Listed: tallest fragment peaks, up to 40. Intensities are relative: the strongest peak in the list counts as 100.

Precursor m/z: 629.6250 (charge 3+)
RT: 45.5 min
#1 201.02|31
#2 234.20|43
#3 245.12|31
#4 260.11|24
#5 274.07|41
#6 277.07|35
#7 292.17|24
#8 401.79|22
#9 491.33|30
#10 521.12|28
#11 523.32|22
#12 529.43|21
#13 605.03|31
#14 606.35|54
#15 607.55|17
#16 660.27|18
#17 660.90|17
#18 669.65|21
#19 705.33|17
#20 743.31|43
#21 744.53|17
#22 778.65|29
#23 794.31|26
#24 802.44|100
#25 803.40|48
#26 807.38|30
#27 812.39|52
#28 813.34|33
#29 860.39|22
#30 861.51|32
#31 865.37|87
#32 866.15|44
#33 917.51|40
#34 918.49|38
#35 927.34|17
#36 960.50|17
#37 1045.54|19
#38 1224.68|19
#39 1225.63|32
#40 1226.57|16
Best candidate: SADEFEYKDPVDGSISK, 0.99
Mods: none | Theoretical neutral mass: 1885.8582 Da | Precursor error: -2.6 ppm | Share of listed intensity explained: 53% | Cleavages seen: 12 of 16 | Precursor neutral mass: 1885.853 Da
Assigned peaks:
y2: 234.20
b3: 274.07
y8(2+): 401.79
y5: 491.33
y10(2+): 523.32
y11(2+): 605.03
y6: 606.35
y6+i: 607.55
y12-18(2+): 660.27
y12(2+): 669.65
y7: 705.33
y13(2+): 743.31
y8: 802.44
y8+i: 803.40
y14(2+): 807.38
y15(2+): 865.37
y9: 917.51
y10: 1045.54

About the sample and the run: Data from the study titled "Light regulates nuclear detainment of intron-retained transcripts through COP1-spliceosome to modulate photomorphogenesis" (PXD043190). The sample material stems from Arabidopsis thaliana. The peptides result from digestion with trypsin. Fragment spectra were generated by HCD and measured on Orbitrap Fusion. Low-resolution MS/MS; allow 0.5 m/z on fragment masses.